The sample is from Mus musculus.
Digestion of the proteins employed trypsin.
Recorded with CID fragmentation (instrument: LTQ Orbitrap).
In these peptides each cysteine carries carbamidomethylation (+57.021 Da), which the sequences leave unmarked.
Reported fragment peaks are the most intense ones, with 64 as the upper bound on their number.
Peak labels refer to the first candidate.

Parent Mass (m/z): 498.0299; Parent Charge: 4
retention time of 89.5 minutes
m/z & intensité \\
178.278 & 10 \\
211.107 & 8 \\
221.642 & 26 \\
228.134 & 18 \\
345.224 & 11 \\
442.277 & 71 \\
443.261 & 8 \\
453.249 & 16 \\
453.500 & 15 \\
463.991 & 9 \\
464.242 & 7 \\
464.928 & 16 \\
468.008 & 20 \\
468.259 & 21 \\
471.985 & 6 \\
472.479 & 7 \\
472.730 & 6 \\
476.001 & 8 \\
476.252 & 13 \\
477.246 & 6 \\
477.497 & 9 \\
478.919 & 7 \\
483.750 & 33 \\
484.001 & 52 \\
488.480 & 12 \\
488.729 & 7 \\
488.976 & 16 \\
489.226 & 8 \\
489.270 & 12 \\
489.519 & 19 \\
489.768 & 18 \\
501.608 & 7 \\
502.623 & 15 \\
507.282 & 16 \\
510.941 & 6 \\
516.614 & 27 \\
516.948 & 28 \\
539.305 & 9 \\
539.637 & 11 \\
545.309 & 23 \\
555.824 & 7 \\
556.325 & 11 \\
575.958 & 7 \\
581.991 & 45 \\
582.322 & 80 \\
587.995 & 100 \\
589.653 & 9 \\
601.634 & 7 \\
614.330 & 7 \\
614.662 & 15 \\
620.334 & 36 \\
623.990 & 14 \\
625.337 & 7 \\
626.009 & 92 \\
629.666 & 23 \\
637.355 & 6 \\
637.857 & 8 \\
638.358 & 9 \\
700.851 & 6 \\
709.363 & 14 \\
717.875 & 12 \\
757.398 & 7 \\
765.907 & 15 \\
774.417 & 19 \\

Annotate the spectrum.
345.224	y3
442.277	y4
221.642	y4^2
464.928	y12^3
502.623	y13^3
545.309	y14^3
587.995	y15^3
626.009	y16^3
228.134	b2
717.875	b12^2
478.919	b12^3
774.417	b13^2
516.614	b13^3
637.355	y11-18^2
637.857	y11-17^2
211.107	b2-17
709.363	b12-17^2
765.907	b13-17^2
516.948	b13^3 M+1
638.358	y11-17^2 M+1

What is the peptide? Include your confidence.
LNQQLTNHIRDTLPGLR - near certain, 99%

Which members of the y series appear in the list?
y3, y4, y12, y13, y14, y15 and y16.

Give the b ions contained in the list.
b2, b12 and b13.